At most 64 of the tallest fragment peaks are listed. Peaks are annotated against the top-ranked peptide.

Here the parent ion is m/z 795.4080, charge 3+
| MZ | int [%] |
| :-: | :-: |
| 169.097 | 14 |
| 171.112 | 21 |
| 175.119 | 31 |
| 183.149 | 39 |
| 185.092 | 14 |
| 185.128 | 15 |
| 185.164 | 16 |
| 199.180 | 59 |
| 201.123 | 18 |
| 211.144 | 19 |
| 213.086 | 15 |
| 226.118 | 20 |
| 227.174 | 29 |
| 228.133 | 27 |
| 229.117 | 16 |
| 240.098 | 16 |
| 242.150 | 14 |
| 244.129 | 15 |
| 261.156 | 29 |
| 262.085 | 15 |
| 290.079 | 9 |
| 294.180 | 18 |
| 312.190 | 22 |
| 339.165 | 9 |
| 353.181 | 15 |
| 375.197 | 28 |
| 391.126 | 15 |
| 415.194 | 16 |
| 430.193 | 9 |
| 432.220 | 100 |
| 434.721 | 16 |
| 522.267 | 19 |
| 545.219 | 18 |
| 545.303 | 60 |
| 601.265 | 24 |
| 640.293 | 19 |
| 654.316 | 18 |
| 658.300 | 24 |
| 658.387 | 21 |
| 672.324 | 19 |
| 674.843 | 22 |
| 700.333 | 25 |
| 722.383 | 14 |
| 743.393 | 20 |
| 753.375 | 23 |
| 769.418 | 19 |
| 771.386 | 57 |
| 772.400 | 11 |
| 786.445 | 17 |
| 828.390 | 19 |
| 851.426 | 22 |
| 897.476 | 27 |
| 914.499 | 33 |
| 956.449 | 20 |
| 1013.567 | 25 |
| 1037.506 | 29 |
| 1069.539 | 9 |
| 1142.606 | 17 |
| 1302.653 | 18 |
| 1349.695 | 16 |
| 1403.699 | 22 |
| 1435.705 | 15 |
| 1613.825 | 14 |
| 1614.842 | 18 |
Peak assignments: 171.112 [int(IG)]; 183.149 [int(PI-CO)]; 199.180 [a2]; 201.123 [int(EV-CO)]; 211.144 [int(PI)]; 227.174 [b2]; 228.133 [int(VQ)]; 229.117 [int(EV)]; 242.150 [int(QL)]; 244.129 [y2-NH3]; 261.156 [y2]; 262.085 [int(TC(cam))]; 290.079 [int(C(cam)E)]; 294.180 [int(PIT-H2O)]; 312.190 [int(PIT)]; 375.197 [y3]; 391.126 [int(TC(cam)E)]; 415.194 [y4-NH3]; 432.220 [y4]; 545.303 [y5]; 601.265 [int(PITC(cam)E)]; 654.316 [b7-H2O]; 658.387 [y6]; 672.324 [b7]; 700.333 [int(PITC(cam)EV)]; 743.393 [a8]; 753.375 [b8-H2O]; 769.418 [y7-NH3]; 771.386 [b8]; 786.445 [y7]; 897.476 [y8-NH3]; 914.499 [y8]; 1013.567 [y9]; 1142.606 [y10]; 1302.653 [y11]; 1403.699 [y12]; 1613.825 [y14]; 1614.842 [y14 M+1]
Possible peptides: {"IIGSGDEVPITC(cam)EVQQLLGNNK": "99%"}
Calculated mass: 2383.2053 Da
Matched intensity: 69%
Protein match: ATP synthase subunit beta (atpB, G9FI98)
Neutral mass: 2383.202 Da
Residues whose order the peaks leave open: G3-E7, P9-I10, N21-K22

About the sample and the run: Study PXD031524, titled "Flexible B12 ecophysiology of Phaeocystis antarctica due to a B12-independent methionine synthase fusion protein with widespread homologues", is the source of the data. Sample organism: Phaeocystis antarctica. Peptides were generated by digestion with trypsin. Spectrometer: Q Exactive.